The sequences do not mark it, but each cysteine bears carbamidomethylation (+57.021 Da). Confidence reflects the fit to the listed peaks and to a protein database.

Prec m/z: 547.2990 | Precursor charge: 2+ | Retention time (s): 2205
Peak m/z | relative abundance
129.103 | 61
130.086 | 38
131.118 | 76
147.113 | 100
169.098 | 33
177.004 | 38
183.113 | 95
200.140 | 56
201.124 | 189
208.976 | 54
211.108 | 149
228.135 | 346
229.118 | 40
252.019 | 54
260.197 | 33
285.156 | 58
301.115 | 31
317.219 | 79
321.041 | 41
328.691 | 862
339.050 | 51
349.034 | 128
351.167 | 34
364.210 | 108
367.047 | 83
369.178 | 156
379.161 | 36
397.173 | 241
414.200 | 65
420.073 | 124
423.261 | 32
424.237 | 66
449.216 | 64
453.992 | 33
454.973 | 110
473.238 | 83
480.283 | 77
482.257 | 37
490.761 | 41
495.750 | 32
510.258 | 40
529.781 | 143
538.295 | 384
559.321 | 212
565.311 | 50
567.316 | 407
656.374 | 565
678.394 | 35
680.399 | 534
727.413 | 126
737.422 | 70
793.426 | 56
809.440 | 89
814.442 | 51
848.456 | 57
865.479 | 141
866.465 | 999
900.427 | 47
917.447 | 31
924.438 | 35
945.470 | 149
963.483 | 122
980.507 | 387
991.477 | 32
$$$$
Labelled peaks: 147.11: y1, 260.20: y2, 317.22: y3, 480.28: y4, 567.32: y5, 680.40: y6, 809.44: y7, 866.47: y8, 980.51: y9, 490.76: y9^2, 228.14: b2, 285.16: b3, 414.20: b4, 129.10: y1-H2O, 130.09: y1-NH3, 848.46: y8-H2O, 963.48: y9-NH3, 211.11: b2-NH3, 397.17: b4-NH3, 510.26: b5-NH3, 200.14: a2, 538.30: precursor-H2O^2, 183.11: internal IS-H2O, 201.12: internal IS, 301.12: internal NGE
ID: LNGEISYGIK
Estimated confidence: 99%
Modified residues: none
Formula: C49H80N12O16
Error: +1.8 ppm
Bonds covered: 9 of 9
Measured neutral mass: 1092.583 Da
Residues the ladder does not order: none

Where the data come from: Sample organism: Homo sapiens. Dissociation method: HCD.